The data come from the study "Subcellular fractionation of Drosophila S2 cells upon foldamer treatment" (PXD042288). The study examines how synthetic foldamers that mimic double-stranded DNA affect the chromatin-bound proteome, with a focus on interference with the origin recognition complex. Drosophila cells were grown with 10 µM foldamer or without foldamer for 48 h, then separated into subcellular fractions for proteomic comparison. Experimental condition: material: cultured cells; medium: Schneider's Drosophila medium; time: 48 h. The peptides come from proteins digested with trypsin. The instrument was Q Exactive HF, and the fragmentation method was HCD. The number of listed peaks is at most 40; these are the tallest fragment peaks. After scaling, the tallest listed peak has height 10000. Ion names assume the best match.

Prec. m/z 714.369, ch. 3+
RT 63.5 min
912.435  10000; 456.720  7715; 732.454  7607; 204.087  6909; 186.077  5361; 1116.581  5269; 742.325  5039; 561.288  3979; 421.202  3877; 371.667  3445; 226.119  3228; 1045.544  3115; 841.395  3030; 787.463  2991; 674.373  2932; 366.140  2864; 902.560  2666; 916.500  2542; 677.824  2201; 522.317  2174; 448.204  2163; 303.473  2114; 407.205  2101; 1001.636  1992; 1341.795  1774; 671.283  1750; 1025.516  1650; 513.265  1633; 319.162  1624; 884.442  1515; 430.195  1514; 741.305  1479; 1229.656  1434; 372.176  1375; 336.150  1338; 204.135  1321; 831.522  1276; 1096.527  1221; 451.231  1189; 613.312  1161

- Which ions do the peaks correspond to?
  y2 = 204.135, y3 = 319.162, y4 = 448.204, y5 = 561.288, y6 = 674.373, y7 = 787.463, y8 = 916.500, y9 = 1045.544, y10 = 1116.581, y11 = 1229.656, b5++ = 336.150, b6 = 742.325, b6++ = 371.667, b7 = 841.395, b7++ = 421.202, b8 = 912.435, b8++ = 456.720, b9 = 1025.516, b9++ = 513.265, b12++ = 677.824, y4-H2O = 430.195, a8 = 884.442, internal-EEL = 372.176

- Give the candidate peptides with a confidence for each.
  HRDFDAVAIAEELLLEDGK (confidence 99%)

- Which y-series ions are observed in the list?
  y2, y3, y4, y5, y6, y7, y8, y9, y10 and y11.

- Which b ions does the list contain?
  b5, b6, b7, b8, b9 and b12.

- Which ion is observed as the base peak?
  The identity of the m/z 912.435 peak is b8: the first 8 residues (HRDFDAVA), charge 1+.